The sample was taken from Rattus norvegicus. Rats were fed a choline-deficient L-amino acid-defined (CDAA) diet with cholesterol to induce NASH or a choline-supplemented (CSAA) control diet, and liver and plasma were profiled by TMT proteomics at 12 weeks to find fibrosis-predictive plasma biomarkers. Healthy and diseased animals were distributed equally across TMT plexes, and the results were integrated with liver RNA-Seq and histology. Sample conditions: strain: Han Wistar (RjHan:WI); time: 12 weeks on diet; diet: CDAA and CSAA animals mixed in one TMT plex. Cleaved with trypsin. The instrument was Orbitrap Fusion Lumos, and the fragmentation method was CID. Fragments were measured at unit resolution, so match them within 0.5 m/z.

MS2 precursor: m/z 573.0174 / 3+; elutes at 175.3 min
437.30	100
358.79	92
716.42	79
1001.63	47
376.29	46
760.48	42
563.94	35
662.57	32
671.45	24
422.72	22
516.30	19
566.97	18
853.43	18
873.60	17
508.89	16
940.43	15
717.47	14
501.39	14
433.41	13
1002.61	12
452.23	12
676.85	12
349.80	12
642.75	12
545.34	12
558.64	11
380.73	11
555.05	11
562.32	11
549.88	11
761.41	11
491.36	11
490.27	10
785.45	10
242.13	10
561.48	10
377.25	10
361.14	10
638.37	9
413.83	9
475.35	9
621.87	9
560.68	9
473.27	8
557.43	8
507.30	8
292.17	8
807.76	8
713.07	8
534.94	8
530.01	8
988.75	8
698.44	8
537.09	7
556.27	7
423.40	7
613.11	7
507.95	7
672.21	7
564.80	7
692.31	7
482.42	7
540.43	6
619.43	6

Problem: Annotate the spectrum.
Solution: 358.79 is y5^2 | 376.29 is y1 | 422.72 is y6^2 | 437.30 is b6^2 | 473.27 is b2-H2O | 475.35 is y2 | 491.36 is b2 | 501.39 is b7^2 | 545.34 is y3-NH3 | 549.88 is b8^2 | 562.32 is y3 | 613.11 is b10-H2O^2 | 619.43 is y4 | 621.87 is b10^2 | 662.57 is b11-H2O^2 | 698.44 is y5-H2O | 716.42 is y5 | 717.47 is y5 13C | 760.48 is b5 | 761.41 is b5 13C | 873.60 is b6 | 1001.63 is b7 | 1002.61 is b7 13C

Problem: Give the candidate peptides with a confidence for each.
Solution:
  (tmt)-FNVGLIQPGSVK(tmt) (99%)

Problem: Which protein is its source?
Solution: Complement C3 (C3, P01026), residues 1467 to 1478.

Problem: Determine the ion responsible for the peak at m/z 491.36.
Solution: The ion at m/z 491.36 is b2, corresponding to the first 2 residues (FN), charge 1+.

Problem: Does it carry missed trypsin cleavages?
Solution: None were missed.